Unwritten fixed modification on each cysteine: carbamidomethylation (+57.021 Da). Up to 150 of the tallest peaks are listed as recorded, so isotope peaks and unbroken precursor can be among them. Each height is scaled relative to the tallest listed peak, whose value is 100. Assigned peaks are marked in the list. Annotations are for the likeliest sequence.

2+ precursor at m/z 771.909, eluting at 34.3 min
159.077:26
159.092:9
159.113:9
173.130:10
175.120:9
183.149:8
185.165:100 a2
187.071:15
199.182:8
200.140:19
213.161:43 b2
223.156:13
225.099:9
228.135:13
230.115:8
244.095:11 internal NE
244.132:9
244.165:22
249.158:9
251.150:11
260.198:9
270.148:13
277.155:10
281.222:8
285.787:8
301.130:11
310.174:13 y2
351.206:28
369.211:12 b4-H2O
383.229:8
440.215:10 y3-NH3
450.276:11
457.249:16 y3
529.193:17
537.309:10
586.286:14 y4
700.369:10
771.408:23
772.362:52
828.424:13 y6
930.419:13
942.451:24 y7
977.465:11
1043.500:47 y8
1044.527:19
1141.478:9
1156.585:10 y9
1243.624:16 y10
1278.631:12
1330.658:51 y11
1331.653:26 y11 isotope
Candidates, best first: {"VLSSLTNEIEFYK": "confident"}
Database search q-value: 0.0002

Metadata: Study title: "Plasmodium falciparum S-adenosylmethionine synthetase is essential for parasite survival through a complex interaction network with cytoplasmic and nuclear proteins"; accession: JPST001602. Sample details: organism: Plasmodium falciparum; strain: NF54; extract: streptavidin pull-down of biotinylated proteins; method: nanoLC-MS/MS Orbitrap Exploris 480 DDA positive mode. enzyme=trypsin. The spectra were recorded with HCD fragmentation.